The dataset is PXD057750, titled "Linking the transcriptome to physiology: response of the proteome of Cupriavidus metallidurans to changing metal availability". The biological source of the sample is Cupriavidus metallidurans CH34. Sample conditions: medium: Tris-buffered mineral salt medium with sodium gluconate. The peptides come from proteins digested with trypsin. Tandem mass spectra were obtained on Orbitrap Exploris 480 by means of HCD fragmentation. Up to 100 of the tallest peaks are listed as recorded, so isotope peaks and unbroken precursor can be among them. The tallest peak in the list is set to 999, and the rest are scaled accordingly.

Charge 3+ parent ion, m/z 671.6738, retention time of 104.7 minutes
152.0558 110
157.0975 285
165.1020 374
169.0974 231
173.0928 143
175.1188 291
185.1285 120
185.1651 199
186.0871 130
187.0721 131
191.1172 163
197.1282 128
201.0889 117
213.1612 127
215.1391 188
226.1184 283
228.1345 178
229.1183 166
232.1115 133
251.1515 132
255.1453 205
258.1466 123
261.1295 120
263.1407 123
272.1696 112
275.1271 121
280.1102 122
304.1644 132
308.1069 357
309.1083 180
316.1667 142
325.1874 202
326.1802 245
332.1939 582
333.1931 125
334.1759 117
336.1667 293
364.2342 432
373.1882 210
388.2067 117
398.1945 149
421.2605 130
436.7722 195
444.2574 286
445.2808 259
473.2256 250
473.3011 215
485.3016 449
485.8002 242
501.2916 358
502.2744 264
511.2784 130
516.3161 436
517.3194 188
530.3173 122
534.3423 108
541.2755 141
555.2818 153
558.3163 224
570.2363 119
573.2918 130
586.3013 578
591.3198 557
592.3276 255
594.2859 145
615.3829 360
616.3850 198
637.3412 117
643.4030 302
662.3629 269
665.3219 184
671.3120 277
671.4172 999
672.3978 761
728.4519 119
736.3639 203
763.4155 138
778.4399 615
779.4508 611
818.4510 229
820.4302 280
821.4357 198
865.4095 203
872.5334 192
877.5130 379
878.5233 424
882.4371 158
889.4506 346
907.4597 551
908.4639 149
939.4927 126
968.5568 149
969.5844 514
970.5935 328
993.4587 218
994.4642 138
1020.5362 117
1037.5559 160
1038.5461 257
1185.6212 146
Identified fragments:
y1+: 175.1188
y2+: 272.1696
y4+: 444.2574
y5+: 591.3198
y6+: 662.3629
y7+: 763.4155
y8+: 820.4302
y9+: 907.4597
y10+: 1020.5362
b2+: 169.0974
b5+: 502.2744
b6+: 665.3219
b7+: 736.3639
b8+: 865.4095
b9+: 993.4587
y2-NH3+: 255.1453
y3-NH3+: 326.1802
y9-H2O+: 889.4506
a3+: 304.1644
int. LSG: 258.1466
int. YGL: 334.1759
y5+ iso1: 592.3276
y8+ iso1: 821.4357
y9+ iso1: 908.4639
b9+ iso1: 994.4642
Leading candidate: APYGLYAEQLSGTAFTAPR, 0.99
Mods: none | Chemical formula: C92H137N23O28 | Calculated monoisotopic mass: 2012.0003 Da | Precursor mass error: -0.4 ppm | Share of listed intensity explained: 24% | Bond coverage: 14 of 18 | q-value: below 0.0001 | Protein match: Homogentisate 1,2-dioxygenase (hmgA, Q1LF37) | Residues: 43-61 | Taxon: Cupriavidus metallidurans | Precursor neutral mass: 2012.000 Da | Order not fixed by the main ion series: A1-P2, Y3-L5, T16-A17
Looks chimeric with: GVFC(+57.02)VYVAIGQK (2+, m/z 670.85): b2+ 157.0975, y3+ 332.1939, y5+ 516.3161, y6+ 615.3829, y7+ 778.4399, y8+ 877.5130